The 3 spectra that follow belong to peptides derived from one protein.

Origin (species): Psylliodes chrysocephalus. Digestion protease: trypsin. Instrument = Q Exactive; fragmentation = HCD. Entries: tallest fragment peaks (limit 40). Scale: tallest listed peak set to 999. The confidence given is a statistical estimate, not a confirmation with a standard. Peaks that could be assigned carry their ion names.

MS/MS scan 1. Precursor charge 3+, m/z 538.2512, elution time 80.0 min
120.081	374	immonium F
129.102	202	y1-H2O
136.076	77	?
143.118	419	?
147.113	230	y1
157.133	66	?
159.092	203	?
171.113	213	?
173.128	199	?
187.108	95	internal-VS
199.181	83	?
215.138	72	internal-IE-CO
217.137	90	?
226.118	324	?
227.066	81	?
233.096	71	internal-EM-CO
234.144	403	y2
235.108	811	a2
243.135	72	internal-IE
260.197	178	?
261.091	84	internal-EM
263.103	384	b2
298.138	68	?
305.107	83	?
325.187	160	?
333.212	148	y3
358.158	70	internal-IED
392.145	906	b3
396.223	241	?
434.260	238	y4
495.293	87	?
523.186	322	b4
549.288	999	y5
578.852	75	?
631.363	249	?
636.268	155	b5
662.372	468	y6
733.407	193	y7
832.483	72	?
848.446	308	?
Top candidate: DFEMIEDAIDTVSK [high, 99%]

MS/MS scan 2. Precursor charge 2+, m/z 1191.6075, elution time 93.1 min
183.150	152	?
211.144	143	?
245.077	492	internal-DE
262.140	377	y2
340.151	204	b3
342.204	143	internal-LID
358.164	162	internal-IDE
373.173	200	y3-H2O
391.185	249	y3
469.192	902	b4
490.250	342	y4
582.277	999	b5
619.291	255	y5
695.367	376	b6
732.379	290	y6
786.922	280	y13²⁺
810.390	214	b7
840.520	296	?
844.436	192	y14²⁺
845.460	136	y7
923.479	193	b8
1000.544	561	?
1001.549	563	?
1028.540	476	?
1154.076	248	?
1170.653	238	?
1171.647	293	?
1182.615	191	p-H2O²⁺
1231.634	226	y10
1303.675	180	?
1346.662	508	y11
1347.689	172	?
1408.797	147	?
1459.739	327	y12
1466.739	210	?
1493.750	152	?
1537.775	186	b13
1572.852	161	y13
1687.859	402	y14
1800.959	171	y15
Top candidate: [-17.0265]-QIDELIDLIDKEEILEVEDK [high, 99%]

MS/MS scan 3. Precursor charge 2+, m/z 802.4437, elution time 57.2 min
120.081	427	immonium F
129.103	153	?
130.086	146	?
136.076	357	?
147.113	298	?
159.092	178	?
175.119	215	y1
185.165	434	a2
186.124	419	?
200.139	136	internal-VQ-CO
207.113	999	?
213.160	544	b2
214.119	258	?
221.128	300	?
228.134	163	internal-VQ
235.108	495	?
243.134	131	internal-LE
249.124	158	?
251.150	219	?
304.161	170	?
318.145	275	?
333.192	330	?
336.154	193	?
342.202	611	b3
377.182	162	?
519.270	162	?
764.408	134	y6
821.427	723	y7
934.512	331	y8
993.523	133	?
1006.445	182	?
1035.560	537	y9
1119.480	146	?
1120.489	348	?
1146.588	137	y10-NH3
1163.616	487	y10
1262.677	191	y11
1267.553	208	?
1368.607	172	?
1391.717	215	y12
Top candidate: VLEVQTLGTNNFLR [high, 99%]

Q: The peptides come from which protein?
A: Mitochondrial proton/calcium exchanger protein (PSYICH_LOCUS748, A0A9P0CIM1).

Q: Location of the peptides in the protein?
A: VLEVQTLGTNNFLR (306-319), DFEMIEDAIDTVSK (512-525), QIDELIDLIDKEEILEVEDK (679-698).

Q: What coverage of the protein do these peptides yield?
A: Coverage: 48 of 771 residues, 6%.